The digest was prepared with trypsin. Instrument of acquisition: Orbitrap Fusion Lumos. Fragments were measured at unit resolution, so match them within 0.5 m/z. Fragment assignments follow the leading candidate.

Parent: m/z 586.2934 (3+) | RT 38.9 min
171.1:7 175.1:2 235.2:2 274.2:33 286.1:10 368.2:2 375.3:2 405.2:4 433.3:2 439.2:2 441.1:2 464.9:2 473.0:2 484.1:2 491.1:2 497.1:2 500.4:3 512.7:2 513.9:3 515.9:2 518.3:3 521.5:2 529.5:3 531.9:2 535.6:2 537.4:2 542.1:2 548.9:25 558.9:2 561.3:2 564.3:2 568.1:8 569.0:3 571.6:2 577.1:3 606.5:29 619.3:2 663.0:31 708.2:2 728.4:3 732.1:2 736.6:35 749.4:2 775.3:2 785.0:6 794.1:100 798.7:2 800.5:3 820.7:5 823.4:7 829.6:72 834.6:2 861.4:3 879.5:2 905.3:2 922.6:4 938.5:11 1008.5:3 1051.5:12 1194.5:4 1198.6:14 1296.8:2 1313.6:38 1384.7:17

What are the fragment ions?
b2 171.1, y2 274.2, b3 286.1, a4 405.2, b4 433.3, y9^2 548.9, y10^2 606.5, y11^2 663.0, y12^2 736.6, y13-18^2 785.0, y13^2 794.1, y14^2 829.6, b8 879.5, b9 1008.5, y10-17 1194.5

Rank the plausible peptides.
VADFIDAFEGRFDVR
Reliability: 0.99
Other contenders: none close

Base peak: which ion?
m/z 794.1 is assigned as y13^2, that is, the last 13 residues (DFIDAFEGRFDVR), charge 2+.